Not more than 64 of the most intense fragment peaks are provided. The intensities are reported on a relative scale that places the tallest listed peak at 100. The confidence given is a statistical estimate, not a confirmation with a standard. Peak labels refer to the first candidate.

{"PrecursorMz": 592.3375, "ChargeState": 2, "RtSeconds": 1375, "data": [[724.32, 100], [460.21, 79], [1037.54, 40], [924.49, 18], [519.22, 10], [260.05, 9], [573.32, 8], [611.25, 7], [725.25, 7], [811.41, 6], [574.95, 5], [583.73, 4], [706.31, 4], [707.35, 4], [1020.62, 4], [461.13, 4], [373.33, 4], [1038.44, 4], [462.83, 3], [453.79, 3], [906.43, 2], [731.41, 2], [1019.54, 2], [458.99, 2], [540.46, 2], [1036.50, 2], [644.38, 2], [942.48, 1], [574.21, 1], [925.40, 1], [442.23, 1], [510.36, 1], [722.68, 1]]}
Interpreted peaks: 260.05: y2+ +LQ; 373.33: y3+ +L; 460.21: y4+ +S; 573.32: y5+ +I; 611.25: b6+; 724.32: b7+ +I; 811.41: b8+ +S; 924.49: b9+ +L; 1037.54: b10+ +L; 706.31: b7-H2O+; 906.43: b9-H2O+; 1019.54: b10-H2O+; 1020.62: b10-NH3+; 519.22: y10-H2O++ or b10++; 461.13: y4+ isotope; 574.21: y5+ isotope; 725.25: b7+ isotope; 1038.44: b10+ isotope
Assignment: QLPNSAISLLQ, probability 0.99
Modifications: none; Elemental formula: C52H90N14O17; Protein match: Flagellin A (flaA, P0C6C3); Measured neutral mass: 1182.660 Da

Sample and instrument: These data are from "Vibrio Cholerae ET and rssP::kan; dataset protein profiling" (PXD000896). Taxonomy: Vibrio cholerae. Digest: trypsin. MS instrument: LTQ Orbitrap Velos. Expect fragment mass errors of up to 0.5 m/z.